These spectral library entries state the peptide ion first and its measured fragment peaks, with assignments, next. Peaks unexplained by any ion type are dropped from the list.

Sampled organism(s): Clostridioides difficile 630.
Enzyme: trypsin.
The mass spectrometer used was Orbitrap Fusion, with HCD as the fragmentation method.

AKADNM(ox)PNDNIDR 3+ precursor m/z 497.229
peak 175.118 863 = y1
peak 212.103 270 = internal PN
peak 230.078 266 = internal DN
peak 403.231 516 = y3
peak 483.217 341 = b5-NH3
peak 500.252 451 = b5
peak 517.273 746 = y4
peak 583.287 650 = b6-CH4SO
peak 632.300 993 = y5
peak 746.344 332 = y6
peak 826.378 330 = y7-NH3
peak 843.402 999 = y7
Confidence: 99%

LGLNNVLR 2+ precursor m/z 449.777
peak 158.092 38 = y1-NH3
peak 171.113 134 = b2
peak 175.119 279 = y1
peak 228.134 48 = internal LN
peak 229.092 96 = internal NN
peak 271.176 74 = y2-NH3
peak 288.203 161 = y2
peak 328.162 78 = internal NNV
peak 387.271 85 = y3
peak 399.200 33 = internal GLNN
peak 441.247 26 = internal LNNV
peak 484.288 50 = y4-NH3
peak 501.313 224 = y4
peak 598.330 98 = y5-NH3
peak 615.358 717 = y5
peak 711.416 31 = y6-NH3
peak 728.443 239 = y6
peak 768.439 92 = y7-NH3
peak 785.464 999 = y7
Confidence: 99%